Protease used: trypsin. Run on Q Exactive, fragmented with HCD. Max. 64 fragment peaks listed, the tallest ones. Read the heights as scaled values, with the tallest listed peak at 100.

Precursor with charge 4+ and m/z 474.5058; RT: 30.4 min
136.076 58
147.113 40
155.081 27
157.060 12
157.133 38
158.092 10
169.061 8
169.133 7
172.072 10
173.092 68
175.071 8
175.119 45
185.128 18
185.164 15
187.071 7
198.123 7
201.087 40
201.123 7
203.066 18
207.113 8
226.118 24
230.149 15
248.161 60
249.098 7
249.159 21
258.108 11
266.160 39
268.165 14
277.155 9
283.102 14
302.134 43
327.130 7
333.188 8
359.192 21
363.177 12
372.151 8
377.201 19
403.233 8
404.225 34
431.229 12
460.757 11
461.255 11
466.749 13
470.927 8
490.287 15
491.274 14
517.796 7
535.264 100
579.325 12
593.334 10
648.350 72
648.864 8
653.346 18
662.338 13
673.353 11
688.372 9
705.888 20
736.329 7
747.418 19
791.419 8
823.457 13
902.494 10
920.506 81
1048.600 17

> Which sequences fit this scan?
IAEGNPQHKPGLYIETK
Confidence in the match: 99%

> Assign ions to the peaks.
920.506: y8, 648.350: y11-H2O++, 173.092: internal AE-CO, 248.161: y2, 136.076: immonium Y, 201.087: internal AE, 147.113: y1, 266.160: internal HK, 157.133: a2, 155.081: internal PG, 226.118: internal PQ, 249.159: internal LY-CO, 359.192: y3-H2O, 705.888: y12++, 377.201: y3, 653.346: y5, 185.128: b2, 1048.600: y9, 490.287: y4, 230.149: y2-H2O, 268.165: internal PGL, 491.274: internal PQHK, 823.457: y7, 431.229: internal PGLY, 363.177: internal PQH, 461.255: y8++ isotope, 258.108: internal AEG, 460.757: y8++, 673.353: internal PGLYIE, 902.494: y8-H2O, 172.072: internal GN, 593.334: y10++, 277.155: internal LY, 372.151: internal AEGN, 791.419: y14++, 470.927: y12+++, 169.061: internal EG-H2O, 187.071: internal EG, 198.123: internal PQ-CO

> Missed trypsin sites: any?
None.

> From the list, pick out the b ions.
b2.